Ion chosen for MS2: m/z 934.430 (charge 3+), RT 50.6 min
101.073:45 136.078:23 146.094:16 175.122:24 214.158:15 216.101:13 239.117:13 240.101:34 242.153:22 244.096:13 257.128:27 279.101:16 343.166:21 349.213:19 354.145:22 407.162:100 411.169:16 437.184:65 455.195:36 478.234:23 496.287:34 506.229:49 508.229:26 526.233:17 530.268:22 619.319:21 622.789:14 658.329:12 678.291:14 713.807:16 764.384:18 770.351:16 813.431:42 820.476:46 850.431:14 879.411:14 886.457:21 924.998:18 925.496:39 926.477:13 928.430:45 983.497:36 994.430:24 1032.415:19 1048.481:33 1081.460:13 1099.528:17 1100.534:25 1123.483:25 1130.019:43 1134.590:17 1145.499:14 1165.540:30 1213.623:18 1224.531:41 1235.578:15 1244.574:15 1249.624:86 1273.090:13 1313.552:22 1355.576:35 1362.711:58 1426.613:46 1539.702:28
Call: QQNTAYDNDIVIAMTEDDEATC(+57.02)KR
Estimated confidence: high
Alternative assignments: -
Modifications: carbamidomethylation on C22; Calculated mass: 2800.2280 Da; Bonds covered: 13 of 23; Protein match: LexA repressor (lexA, A0A1D2L8G1); Precursor neutral mass: 2800.268 Da; Residues the ladder does not order: N3-T4, D7-V11, E19-K23
Peak labels:
101.073 45 a1
136.078 23 Imm-Y
146.094 16 ?
175.122 24 y1
214.158 15 ?
216.101 13 NT internal
239.117 13 b2-H2O
240.101 34 b2-NH3
242.153 22 ?
244.096 13 ?
257.128 27 b2
279.101 16 YD internal
343.166 21 NDI internal
349.213 19 ?
354.145 22 b3-NH3
407.162 100 ?
411.169 16 ?
437.184 65 ?
455.195 36 b4-NH3
478.234 23 ?
496.287 34 ?
506.229 49 ?
508.229 26 ?
526.233 17 b5-NH3
530.268 22 ?
619.319 21 ?
622.789 14 ?
658.329 12 ?
678.291 14 y11++
713.807 16 y12++
764.384 18 y6
770.351 16 y13++
813.431 42 ?
820.476 46 ?
850.431 14 ?
879.411 14 y7
886.457 21 ?
924.998 18 ?
925.496 39 ?
926.477 13 ?
928.430 45 prec-H2O+++
983.497 36 ?
994.430 24 y8
1032.415 19 b9-H2O
1048.481 33 y18++
1081.460 13 ?
1099.528 17 ?
1100.534 25 ?
1123.483 25 y9
1130.019 43 y19++
1134.590 17 ?
1145.499 14 b10-H2O
1165.540 30 y20++
1213.623 18 ?
1224.531 41 y10
1235.578 15 ?
1244.574 15 b11-H2O
1249.624 86 ?
1273.090 13 y22++
1313.552 22 ?
1355.576 35 y11
1362.711 58 ?
1426.613 46 y12
1539.702 28 y13

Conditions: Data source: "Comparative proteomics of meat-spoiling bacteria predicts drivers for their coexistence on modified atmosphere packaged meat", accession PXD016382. Protease: trypsin. Mass spectrometer Q Exactive HF-X, fragmentation HCD.